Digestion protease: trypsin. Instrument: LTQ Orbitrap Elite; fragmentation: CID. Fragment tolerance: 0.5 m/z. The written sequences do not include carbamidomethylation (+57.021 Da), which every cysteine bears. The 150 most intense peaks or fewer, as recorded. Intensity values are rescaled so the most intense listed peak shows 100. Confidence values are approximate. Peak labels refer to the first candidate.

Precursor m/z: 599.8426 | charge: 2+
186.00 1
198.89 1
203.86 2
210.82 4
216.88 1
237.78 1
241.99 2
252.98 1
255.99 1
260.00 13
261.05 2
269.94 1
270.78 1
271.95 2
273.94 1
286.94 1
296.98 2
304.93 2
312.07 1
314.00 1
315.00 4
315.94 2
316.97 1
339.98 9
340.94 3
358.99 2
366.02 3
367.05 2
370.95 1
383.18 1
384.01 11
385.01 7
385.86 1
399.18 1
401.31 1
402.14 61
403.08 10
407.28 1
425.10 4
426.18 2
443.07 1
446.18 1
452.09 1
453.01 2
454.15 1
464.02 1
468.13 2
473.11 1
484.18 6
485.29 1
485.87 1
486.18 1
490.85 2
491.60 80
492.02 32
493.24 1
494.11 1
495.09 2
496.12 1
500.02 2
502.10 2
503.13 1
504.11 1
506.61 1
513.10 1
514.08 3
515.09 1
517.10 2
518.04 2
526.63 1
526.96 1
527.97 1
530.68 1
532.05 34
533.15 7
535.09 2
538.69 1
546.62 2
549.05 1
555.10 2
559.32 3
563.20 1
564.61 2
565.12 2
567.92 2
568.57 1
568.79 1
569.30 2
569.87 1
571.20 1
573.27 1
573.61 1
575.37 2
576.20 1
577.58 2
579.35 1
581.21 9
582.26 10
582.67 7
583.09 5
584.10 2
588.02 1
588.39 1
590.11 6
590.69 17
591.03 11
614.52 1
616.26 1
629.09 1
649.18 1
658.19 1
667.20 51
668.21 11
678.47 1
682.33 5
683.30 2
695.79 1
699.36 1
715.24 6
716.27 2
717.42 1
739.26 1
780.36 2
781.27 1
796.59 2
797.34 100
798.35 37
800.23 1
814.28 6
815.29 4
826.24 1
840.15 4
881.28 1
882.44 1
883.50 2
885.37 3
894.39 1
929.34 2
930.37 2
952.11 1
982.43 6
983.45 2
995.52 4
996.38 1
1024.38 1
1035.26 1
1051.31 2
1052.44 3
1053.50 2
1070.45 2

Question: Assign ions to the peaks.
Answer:
y4 402.14
y4 iso1 403.08
b4 484.18
b4 iso1 485.29
y5 517.10
prec-H2O 2+ 590.69
b6 682.33
b6 iso1 683.30
y7 715.24
y7 iso1 716.27
b7 797.34
b7 iso1 798.35
y9 929.34
b9 995.52
b9 iso1 996.38
b10 1052.44
b10 iso1 1053.50

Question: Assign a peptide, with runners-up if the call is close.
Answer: {"IRVDVVDPTGK": 0.99}

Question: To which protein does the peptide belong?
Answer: LysM peptidoglycan-binding domain-containing protein (ELI03_06045, A0A4Q8XZK3, Rhizobium leguminosarum), residues 424 to 434; the same sequence is also encoded elsewhere (other genes: 11).